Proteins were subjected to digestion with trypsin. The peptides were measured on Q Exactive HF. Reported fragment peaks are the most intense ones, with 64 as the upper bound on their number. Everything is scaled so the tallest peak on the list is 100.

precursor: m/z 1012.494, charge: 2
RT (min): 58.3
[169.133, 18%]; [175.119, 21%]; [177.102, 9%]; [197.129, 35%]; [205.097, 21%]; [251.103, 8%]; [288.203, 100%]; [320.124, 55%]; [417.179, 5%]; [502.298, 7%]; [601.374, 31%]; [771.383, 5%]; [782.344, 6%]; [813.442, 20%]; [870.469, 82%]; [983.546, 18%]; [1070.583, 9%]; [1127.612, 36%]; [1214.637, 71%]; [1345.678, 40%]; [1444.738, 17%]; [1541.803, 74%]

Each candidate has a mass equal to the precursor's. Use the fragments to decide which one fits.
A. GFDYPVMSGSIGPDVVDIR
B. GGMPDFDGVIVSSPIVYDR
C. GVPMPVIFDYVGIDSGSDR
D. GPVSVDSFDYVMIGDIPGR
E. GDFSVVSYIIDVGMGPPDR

Selected: A, GFDYPVMSGSIGPDVVDIR.

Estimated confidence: almost certain
Annotated peaks:
mz,ion
175.119,y1 +R
288.203,y2 +I
502.298,y4 +VD
813.442,y7 +PDV
870.469,y8 +G
983.546,y9 +I
1070.583,y10 +S
1127.612,y11 +G
1214.637,y12 +S
1345.678,y13 +M
1444.738,y14 +V
1541.803,y15 +P
205.097,b2 +GF
320.124,b3 +D
177.102,a2
169.133,internal PV-CO
197.129,internal PV